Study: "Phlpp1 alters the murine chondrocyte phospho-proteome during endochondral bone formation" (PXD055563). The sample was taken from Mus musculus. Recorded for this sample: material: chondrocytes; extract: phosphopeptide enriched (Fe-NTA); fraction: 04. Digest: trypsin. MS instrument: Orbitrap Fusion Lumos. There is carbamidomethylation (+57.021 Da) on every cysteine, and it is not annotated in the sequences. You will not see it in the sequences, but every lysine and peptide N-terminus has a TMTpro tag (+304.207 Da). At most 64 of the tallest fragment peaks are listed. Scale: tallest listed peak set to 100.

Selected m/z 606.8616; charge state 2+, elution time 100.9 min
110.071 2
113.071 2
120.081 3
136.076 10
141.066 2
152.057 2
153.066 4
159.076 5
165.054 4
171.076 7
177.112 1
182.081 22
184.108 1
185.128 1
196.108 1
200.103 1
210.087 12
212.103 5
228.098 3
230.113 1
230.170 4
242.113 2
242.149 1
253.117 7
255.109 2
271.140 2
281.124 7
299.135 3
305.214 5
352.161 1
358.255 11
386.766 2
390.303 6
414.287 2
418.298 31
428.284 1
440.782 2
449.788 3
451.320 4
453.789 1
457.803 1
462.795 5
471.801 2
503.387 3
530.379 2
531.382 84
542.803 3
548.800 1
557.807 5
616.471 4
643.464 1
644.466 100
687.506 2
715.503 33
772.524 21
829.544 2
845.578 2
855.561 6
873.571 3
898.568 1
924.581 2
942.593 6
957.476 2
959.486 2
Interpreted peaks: 644.466 (b3); 531.382 (b2); 715.503 (b4); 418.298 (b1); 182.081 (y1); 772.524 (b5); 136.076 (Y immonium); 253.117 (y2); 942.593 (b7-H2O); 855.561 (b6-H2O); 390.303 (a1); 212.103 (internal-AGT-H2O); 305.214 (intact tag); 159.076 (internal-GT); 616.471 (a3); 503.387 (a2); 873.571 (b6); 141.066 (internal-GT-H2O); 687.506 (a4); 845.578 (a6); 242.149 (internal-IAG); 185.128 (internal-IA); 230.113 (internal-AGT)
Peptide candidates:
1. LIIAGTSAY, probability 0.99
Formula: C50[13C]7H94N10[15N]2O16; Theoretical neutral mass: 1211.7086 Da; Precursor mass error: +0.0 ppm; Cleavages seen: 8 of 8